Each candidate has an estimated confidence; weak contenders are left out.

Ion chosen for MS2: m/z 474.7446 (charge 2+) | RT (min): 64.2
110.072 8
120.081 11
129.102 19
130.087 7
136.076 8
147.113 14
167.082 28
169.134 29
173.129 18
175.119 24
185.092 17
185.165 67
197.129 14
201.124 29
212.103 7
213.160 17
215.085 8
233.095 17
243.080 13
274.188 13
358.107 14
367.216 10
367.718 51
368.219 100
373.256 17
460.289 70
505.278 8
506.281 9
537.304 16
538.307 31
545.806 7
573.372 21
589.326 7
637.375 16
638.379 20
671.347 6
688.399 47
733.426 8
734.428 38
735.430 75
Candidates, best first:
  EMDLSVVR | 99%
Modifications: none | Chemical formula: C39H69N11O14S | Mass error: +0.0 ppm | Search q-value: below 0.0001 | From protein: Nuclear factor NF-kappa-B p105 subunit (Nfkb1, P25799) | Protein positions: 204-211 | Observed mass: 947.475 Da | Residues the ladder does not order: E1-M2
Interpreted peaks: y1 = 175.119 | a2 = 233.095 | b2-H2O = 243.080 | y2 = 274.188 | b3-H2O = 358.107 | y3 = 373.256 | y4 = 460.289 | y5 = 573.372 | y6 = 688.399

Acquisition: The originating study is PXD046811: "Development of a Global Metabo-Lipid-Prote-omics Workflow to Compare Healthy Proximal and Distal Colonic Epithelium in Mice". This sample is of Mus musculus origin. Sample details: genotype: wild type; health: healthy. Cleavage enzyme: trypsin. The measurements used Q Exactive HF-X as the mass spectrometer and HCD for fragmentation.